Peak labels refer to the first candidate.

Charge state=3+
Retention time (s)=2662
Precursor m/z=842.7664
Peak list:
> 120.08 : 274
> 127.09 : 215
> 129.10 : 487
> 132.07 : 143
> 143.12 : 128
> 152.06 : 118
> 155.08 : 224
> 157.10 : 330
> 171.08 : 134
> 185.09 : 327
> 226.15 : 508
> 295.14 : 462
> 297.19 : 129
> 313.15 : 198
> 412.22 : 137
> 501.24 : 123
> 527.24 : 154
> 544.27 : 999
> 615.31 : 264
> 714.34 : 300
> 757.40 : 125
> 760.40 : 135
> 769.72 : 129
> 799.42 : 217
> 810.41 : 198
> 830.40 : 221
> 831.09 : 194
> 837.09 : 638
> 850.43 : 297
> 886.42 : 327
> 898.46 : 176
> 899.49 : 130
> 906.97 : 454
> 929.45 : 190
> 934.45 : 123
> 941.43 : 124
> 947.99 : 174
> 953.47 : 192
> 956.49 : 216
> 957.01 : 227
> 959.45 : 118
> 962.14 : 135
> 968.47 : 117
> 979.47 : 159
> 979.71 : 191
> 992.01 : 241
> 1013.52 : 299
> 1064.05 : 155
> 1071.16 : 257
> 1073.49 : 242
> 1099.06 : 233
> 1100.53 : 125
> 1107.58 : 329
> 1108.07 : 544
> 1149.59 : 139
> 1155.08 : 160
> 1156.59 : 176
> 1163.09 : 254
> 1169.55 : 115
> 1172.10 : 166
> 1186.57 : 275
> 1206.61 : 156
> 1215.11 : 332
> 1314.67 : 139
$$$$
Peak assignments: 544.27 (y5); 615.31 (y6); 830.40 (y8); 959.45 (y9); 1073.49 (y10); 1186.57 (y11); 1314.67 (y12); 757.40 (y14^2); 850.43 (y16^2); 906.97 (y17^2); 1013.52 (y19^2); 1064.05 (y20^2); 1107.58 (y21^2); 1215.11 (y23^2); 185.09 (b2); 313.15 (b3); 714.34 (b7); 956.49 (b18^2); 992.01 (b19^2); 527.24 (y5-NH3); 941.43 (y9-H2O); 1169.55 (y11-NH3); 898.46 (y17-NH3^2); 1099.06 (y21-NH3^2); 1163.09 (y22-NH3^2); 1206.61 (y23-NH3^2); 295.14 (b3-H2O); 810.41 (b8-NH3); 947.99 (b18-NH3^2); 157.10 (a2); 837.09 (prec-NH3^3); 226.15 (PK internal); 297.19 (APK internal); 412.22 (PKAD internal); 1108.07 (y21^2 13C)
Candidate: PSQSTNVLGEAKKLNESQAPKADN, probability 99%
Molecular formula: C105H176N32O40; Intensity explained: 65%; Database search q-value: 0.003; Protein match: Immunoglobulin G-binding protein A (spa, P38507); Location: 133-156; Measured neutral mass: 2525.277 Da

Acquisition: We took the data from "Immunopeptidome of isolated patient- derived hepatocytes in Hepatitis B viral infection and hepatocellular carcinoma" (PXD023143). Taxonomy: Homo sapiens. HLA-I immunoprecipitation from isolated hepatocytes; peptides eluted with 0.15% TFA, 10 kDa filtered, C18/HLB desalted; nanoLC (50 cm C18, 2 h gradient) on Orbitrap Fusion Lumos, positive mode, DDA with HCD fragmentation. Conditions of this sample: extract: HLA-I bound peptides (immunoprecipitation). The peptides went into the measurement without being digested by a protease. Acquired on Orbitrap Fusion Lumos with HCD.